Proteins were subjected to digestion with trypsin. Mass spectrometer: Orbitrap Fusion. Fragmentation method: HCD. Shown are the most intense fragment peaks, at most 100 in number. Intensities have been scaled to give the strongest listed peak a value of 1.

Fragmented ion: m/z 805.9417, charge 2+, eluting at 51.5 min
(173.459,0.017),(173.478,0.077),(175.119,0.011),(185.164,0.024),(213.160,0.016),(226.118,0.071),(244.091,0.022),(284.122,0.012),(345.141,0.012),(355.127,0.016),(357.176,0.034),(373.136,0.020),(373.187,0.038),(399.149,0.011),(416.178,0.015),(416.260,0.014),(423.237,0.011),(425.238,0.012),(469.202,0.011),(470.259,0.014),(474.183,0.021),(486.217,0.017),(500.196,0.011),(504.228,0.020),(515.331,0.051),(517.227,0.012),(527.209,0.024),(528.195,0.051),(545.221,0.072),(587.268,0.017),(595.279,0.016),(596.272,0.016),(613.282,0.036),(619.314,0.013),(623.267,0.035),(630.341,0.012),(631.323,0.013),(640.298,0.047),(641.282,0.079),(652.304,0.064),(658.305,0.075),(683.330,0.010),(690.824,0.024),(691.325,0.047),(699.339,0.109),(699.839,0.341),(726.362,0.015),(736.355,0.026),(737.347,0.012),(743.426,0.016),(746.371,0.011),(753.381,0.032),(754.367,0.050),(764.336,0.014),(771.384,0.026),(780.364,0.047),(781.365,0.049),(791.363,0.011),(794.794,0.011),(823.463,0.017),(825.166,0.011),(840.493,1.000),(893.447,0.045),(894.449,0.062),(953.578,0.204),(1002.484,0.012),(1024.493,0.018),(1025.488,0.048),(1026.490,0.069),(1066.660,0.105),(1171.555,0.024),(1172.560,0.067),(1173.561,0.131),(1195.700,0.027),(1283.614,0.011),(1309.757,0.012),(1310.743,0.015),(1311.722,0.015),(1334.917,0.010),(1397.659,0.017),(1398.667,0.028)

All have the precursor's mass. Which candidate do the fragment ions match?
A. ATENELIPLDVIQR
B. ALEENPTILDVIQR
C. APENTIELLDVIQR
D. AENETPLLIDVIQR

A.

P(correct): 0.99
What each peak is: 840.493 (y7); 953.578 (y8); 1066.660 (y9); 641.282 (b6-NH3); 658.305 (b6); 545.221 (b5); 515.331 (y4); 528.195 (b5-NH3); 754.367 (b7-NH3); 640.298 (b6-H2O); 357.176 (int(NEL)); 753.381 (b7-H2O); 1195.700 (y10); 771.384 (b7); 527.209 (b5-H2O); 244.091 (int(EN)); 474.183 (int(TENE)); 373.136 (int(ENE)); 823.463 (y7-NH3); 486.217 (int(ENEL)); 355.127 (int(ENE-H2O)); 416.178 (b4); 470.259 (int(NELI)); 416.260 (y3); 1309.757 (y11); 345.141 (int(TEN)); 284.122 (b3-H2O); 517.227 (a5); 425.238 (int(PLDV)); 175.119 (y1); 399.149 (b4-NH3)
Likely co-fragmented peptide: VIPQFMLQGGDFTR [z=2] - 213.160 (b2); 423.237 (y3); 595.279 (y5); 652.304 (y6); 780.364 (y7); 893.447 (y8); 1024.493 (y9); 1171.555 (y10)